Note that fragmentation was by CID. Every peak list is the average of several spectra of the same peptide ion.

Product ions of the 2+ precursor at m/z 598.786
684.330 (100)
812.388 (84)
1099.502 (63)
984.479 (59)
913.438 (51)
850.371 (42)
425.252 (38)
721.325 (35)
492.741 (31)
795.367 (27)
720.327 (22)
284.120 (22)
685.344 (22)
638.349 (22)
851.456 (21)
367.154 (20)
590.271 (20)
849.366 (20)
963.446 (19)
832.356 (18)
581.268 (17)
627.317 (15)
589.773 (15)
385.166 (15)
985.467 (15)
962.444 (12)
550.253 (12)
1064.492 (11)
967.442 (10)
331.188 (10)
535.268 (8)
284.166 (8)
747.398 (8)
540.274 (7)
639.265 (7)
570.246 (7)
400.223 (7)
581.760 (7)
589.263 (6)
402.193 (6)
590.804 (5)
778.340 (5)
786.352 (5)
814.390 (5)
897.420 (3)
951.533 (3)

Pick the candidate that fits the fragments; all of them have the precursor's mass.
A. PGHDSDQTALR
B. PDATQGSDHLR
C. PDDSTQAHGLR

PDATQGSDHLR, labeled B. Ion matches (b and y): 2 for A, 13 for B and 4 for C.

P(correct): 99%
Identified fragments: b3 = 284.120; b4-H2O = 367.154; b4 = 385.166; y3 = 425.252; y9 2+ = 492.741; y4 = 540.274; y10 2+ = 550.253; b6 = 570.246; precursor-H2O 2+ = 589.773; precursor-NH3 2+ = 590.271; y5 = 627.317; b7-H2O = 639.265; y6 = 684.330; y6 isotope = 685.344; y7-NH3 = 795.367; y7 = 812.388; y8 = 913.438; y9-NH3 = 967.442; y9 = 984.479; y9 isotope = 985.467; y10 = 1099.502